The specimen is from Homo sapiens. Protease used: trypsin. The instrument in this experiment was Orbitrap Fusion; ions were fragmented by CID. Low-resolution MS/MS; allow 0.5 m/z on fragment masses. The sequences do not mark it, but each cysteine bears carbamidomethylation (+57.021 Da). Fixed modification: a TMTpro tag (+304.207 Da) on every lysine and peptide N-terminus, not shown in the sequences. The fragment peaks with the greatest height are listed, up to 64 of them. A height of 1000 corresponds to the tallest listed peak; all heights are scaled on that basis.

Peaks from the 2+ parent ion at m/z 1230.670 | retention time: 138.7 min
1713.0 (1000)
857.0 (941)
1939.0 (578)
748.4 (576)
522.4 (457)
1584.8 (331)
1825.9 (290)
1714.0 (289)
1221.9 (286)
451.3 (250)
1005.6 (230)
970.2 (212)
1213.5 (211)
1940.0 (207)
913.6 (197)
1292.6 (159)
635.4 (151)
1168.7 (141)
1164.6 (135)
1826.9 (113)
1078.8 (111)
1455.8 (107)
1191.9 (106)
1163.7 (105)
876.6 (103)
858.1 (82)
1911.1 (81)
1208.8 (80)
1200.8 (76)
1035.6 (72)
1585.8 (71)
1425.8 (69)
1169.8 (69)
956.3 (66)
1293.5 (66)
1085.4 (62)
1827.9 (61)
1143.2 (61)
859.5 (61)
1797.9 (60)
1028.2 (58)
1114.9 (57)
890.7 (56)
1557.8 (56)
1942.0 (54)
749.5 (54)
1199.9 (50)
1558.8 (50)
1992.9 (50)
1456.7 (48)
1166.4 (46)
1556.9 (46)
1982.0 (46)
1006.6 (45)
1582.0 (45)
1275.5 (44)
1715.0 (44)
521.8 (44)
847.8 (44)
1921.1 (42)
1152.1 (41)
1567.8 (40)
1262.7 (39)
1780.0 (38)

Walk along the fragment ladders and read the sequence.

A neutral mass of 2459.325 Da follows from the precursor at m/z 1230.670 with charge 2+.

The y-ion series, read from the C-terminus, with a start of 19.018 (water plus a proton):
y1 451.3: +432.3 = K(+304.21)
y2 522.4: +71.1 = A
y3 635.4: +113.0 = L/I
y5 876.6: +241.2 = a gap consistent with L/I + Q
y6 1005.6: +129.0 = E
y7 1168.7: +163.1 = Y
y9 1425.8: +257.1 = a gap consistent with A + W, or C(+57.02) + P, or E + Q, or R + T
y10 1582.0: +156.2 = R
y11 1713.0: +131.0 = M
y13 1942.0: +229.0 = a gap consistent with D + N, or Q + T
Final y -> MH+: 518.3 = a gap consistent with D + V, or L/I + T, after taking off the terminal +304.21

Series: b; read from: N-terminus; start: a proton (1.007):
b? 748.4: +747.4 = unidentified residues
b? 1035.6: +287.2 = a gap consistent with M + R, or T + W
b? 1163.7: +128.1 = Q
b? 1292.6: +128.9 = E
b? 1455.8: +163.2 = Y
b? 1584.8: +129.0 = E
b? 1825.9: +241.1 = a gap consistent with L/I + Q
b? 1939.0: +113.1 = L/I
Gap between the last b ion and the whole peptide (MH+, less water): 503.3 = a gap consistent with A + K(+304.21)

Putting the steps together: [gap 518.3][gap 229.0]MRQEYE[gap 241.1]LAK. This is not a full sequence. Leu and Ile weigh the same, so both are written L.

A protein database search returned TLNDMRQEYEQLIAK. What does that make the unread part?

Gap 518.3 -> [TMTpro]-TL (518.339)
Gap 229.0 -> ND (229.070)
Gap 241.1 -> QL (241.143)
Its calculated mass is 2459.334 Da, and the precursor gives 2459.325.

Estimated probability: 99%
What each peak is:
1713.0 → y11
857.0 → y11++ or b11++
1939.0 → b13
748.4 → b4
522.4 → y2
1584.8 → b10
1825.9 → b12
1714.0 → y11 M+1
1221.9 → precursor-H2O++
451.3 → y1
1005.6 → y6
970.2 → b13++
1940.0 → b13 M+1
913.6 → b12++
1292.6 → b8
635.4 → y3
1168.7 → y7
1826.9 → b12 M+1
1455.8 → b9
1163.7 → b7
876.6 → y5
1911.1 → a13
1035.6 → b6
1585.8 → b10 M+1
1425.8 → y9
1169.8 → y7 M+1
1293.5 → b8 M+1
859.5 → y5-NH3
1797.9 → a12
1028.2 → y14++
1942.0 → y13
749.5 → b4 M+1
1992.9 → b14-NH3
1456.7 → b9 M+1
1982.0 → a14
1006.6 → y6 M+1
1582.0 → y10
1921.1 → b13-H2O
1567.8 → b10-NH3